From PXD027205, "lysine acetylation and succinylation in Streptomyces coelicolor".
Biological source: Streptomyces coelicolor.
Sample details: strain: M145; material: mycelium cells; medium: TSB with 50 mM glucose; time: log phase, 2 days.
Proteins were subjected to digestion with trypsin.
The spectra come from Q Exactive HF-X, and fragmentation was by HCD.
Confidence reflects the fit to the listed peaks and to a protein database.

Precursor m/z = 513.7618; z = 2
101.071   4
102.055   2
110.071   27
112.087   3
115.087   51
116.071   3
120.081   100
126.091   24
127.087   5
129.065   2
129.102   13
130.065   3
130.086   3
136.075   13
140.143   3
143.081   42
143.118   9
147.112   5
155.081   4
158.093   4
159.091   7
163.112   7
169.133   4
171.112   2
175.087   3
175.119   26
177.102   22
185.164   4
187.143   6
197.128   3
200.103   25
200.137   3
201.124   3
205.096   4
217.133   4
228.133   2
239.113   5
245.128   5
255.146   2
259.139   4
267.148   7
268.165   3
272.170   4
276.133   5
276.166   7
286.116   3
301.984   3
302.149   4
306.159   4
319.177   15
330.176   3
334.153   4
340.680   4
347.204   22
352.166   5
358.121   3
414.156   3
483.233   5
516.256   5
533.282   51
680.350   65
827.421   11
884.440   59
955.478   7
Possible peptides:
#1 AAGFFWATR (99%)
Modifications: none; Calculated monoisotopic mass: 1025.5083 Da; Error: +0.7 ppm; Share of listed intensity explained: 73%; Backbone bonds with an ion: 8 of 8; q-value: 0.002; Precursor neutral mass: 1025.509 Da; Order taken from the database: none
Marked peaks:
101.071   4 internal-AG-CO
102.055   2 ?
110.071   27 ?
112.087   3 R-NH3 immonium
115.087   51 a2
116.071   3 ?
120.081   100 F immonium
126.091   24 ?
127.087   5 ?
129.065   2 internal-AG
129.102   13 ?
130.065   3 ?
130.086   3 ?
136.075   13 ?
140.143   3 ?
143.081   42 b2
143.118   9 ?
147.112   5 ?
155.081   4 ?
158.093   4 y1-NH3
159.091   7 W immonium
163.112   7 ?
169.133   4 ?
171.112   2 ?
175.087   3 ?
175.119   26 y1
177.102   22 internal-GF-CO
185.164   4 ?
187.143   6 ?
197.128   3 ?
200.103   25 b3
200.137   3 ?
201.124   3 ?
205.096   4 internal-GF
217.133   4 ?
228.133   2 ?
239.113   5 ?
245.128   5 ?
255.146   2 ?
259.139   4 y2-NH3
267.148   7 y4(2+)
268.165   3 ?
272.170   4 ?
276.133   5 internal-AGF
276.166   7 y2
286.116   3 ?
301.984   3 ?
302.149   4 ?
306.159   4 internal-FW-CO
319.177   15 ?
330.176   3 y3-NH3
334.153   4 internal-FW
340.680   4 y5(2+)
347.204   22 y3
352.166   5 internal-GFF
358.121   3 ?
414.156   3 ?
483.233   5 ?
516.256   5 y4-NH3
533.282   51 y4
680.350   65 y5
827.421   11 y6
884.440   59 y7
955.478   7 y8